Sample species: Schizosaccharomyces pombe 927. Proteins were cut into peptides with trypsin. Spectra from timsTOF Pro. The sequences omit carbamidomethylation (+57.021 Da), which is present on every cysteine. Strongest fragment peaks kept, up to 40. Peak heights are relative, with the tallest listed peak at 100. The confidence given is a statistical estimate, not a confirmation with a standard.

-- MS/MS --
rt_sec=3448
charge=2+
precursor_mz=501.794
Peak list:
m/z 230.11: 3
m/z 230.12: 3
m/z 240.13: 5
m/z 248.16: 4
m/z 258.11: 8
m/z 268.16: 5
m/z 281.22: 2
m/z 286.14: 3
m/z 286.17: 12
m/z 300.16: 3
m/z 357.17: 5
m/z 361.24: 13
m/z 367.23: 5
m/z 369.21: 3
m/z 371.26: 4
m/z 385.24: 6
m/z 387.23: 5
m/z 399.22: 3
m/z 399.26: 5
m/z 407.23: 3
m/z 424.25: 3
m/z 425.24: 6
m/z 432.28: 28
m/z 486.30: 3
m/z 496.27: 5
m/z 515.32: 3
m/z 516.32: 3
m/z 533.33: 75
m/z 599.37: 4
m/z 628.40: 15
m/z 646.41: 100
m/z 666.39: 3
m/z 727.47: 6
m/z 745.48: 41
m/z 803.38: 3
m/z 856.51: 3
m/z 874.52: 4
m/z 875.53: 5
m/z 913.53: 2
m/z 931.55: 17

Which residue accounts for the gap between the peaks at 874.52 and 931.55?
gap=57.03; residue=glycine (G); residue mass=57.02

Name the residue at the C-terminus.
K, that is, lysine.

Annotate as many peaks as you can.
{"y2 +TK": 248.16, "y3 +L": 361.24, "y4 +A": 432.28, "y5 +T": 533.33, "y6 +L": 646.41, "y7 +V": 745.48, "y8 +E": 874.52, "y9 +G": 931.55, "b3 +AGE": 258.11, "b4 +V": 357.17, "y5-H2O": 515.32, "y6-H2O": 628.40, "y7-H2O": 727.47, "y8-H2O": 856.51, "y9-H2O": 913.53, "a3": 230.12, "int. LTA-H2O": 268.16, "int. GEV": 286.14, "int. LTA": 286.17, "int. VLTA": 385.24, "int. TALT": 387.23, "int. GEVL": 399.22, "int. LTAL": 399.26}

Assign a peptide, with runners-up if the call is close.
AGEVLTALTK (confidence 99%)